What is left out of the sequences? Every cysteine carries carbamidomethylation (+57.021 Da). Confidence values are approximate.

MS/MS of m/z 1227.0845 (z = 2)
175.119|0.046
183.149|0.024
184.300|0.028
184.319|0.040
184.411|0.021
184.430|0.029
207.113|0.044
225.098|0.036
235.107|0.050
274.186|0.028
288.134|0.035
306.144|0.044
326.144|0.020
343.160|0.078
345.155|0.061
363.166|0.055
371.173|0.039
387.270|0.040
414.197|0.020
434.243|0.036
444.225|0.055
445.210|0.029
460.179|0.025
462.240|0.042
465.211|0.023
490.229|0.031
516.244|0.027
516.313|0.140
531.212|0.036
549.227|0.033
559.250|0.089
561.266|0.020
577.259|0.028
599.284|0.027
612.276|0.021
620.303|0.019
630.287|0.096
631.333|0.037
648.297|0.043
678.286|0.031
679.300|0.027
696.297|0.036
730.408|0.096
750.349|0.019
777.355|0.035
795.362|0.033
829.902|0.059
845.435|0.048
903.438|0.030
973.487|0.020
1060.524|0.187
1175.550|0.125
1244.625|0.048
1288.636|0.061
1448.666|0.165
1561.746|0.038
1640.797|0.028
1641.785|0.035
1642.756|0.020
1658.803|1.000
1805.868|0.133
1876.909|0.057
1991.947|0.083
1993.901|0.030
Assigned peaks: 1658.803 is y14, 1060.524 is y9, 1448.666 is y12, 516.313 is y4, 1805.868 is y15, 1175.550 is y10, 630.287 is b7-H2O, 730.408 is y6, 559.250 is b6-H2O, 1991.947 is y17, 343.160 is internal QDV, 345.155 is b4-H2O, 1288.636 is y11, 829.902 is y14++, 1876.909 is y16, 444.225 is b5-H2O, 363.166 is b4, 235.107 is b2, 845.435 is y7, 175.119 is y1, 306.144 is b3, 207.113 is a2, 648.297 is b7, 387.270 is y3, 371.173 is internal PIC, 1561.746 is y13, 777.355 is b8-H2O, 288.134 is b3-H2O, 1641.785 is y14-NH3, 795.362 is b8, 903.438 is y15++, 1640.797 is y14-H2O, 274.186 is y2, 577.259 is b6, 599.284 is internal PICID, 973.487 is y8, 620.303 is a7
Likeliest peptide: SFAGVDAFPICIDSQDVDEIVR, probability 0.99
PTMs: only the fixed ones; Chemical formula: C107H165N27O37S; Monoisotopic mass: 2452.1580 Da; Precursor error: -1.5 ppm; Bond coverage: 19 of 21; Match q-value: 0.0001; Precursor neutral mass: 2452.154 Da; Order not shown by the fragments: S1-F2, V17-D18

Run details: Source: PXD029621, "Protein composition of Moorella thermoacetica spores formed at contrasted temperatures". Origin (species): Moorella thermoacetica ATCC 39073. Sample conditions: strain: ATCC 39073; material: spores; treatment: sporulation at 55 °C; medium: meat liver agar; extract: total spore protein extract. Protease for the digest: trypsin. For these measurements the instrument was Exactive Plus and fragmentation was done by HCD.